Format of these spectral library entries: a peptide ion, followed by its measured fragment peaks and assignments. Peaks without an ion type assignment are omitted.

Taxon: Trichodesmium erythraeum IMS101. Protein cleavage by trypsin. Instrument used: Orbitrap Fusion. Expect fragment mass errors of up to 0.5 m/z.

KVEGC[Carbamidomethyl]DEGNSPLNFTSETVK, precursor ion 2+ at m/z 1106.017
147.10 57 y1
347.13 50 y3
563.29 98 y5
564.13 44 y5 iso1
574.17 100 b5
664.38 79 y6
811.45 34 y7
818.29 43 b7
925.48 49 y8
1076.44 47 b10
1135.71 56 y10
1222.54 38 y11
Match confidence: 0.99

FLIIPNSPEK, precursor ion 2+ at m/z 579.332
147.07 7 y1
233.14 56 a2
261.09 62 b2
276.17 3 y2
355.12 5 y3-H2O
373.23 26 y3
374.19 15 b3
375.18 4 b3 iso1
442.21 4 y4-H2O
460.24 17 y4
461.25 3 y4 iso1
557.22 3 y5-NH3
574.29 5 y5
653.28 5 y6-H2O
654.29 8 y6-NH3
655.32 3 y6-NH3 iso1
671.29 100 y6
766.41 5 y7-H2O
767.22 2 y7-H2O iso1
784.39 29 y7
897.44 26 y8
898.48 11 y8 iso1
1010.58 3 y9
Match confidence: 0.99

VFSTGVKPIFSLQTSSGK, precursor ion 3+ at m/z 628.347
147.05 45 y1
219.10 61 a2
240.09 28 y5^2
479.23 39 y5
534.27 36 y10^2
589.26 23 y6-H2O
607.32 39 y6
646.84 32 y12^2
720.35 55 y7
807.44 56 y8
819.39 38 y16^2
1164.59 100 y11
1165.61 71 y11 iso1
Match confidence: 0.99

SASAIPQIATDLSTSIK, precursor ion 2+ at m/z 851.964
159.11 31 b2
299.16 44 b4-H2O
317.12 47 b4
430.17 32 b5
448.33 23 y4
638.21 22 b7-NH3
729.35 40 y14^2
864.53 34 y8
865.40 23 y8 iso1
935.44 51 y9
1048.49 21 y10
1273.68 100 y12
1274.72 40 y12 iso1
Match confidence: 0.99

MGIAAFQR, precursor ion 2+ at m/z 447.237
157.14 10 y1-H2O
161.07 3 a2
171.13 5 b2-H2O
175.11 30 y1
189.11 19 b2
286.18 27 y2-NH3
302.12 9 b3
303.20 6 y2
373.16 5 b4
433.23 14 y3-NH3
450.21 19 y3
451.25 5 y3 iso1
521.23 45 y4
522.25 18 y4 iso1
575.29 7 y5-NH3
592.33 100 y5
593.31 51 y5 iso1
705.38 17 y6
706.44 6 y6 iso1
745.40 5 y7-NH3
762.39 54 y7
Match confidence: 0.99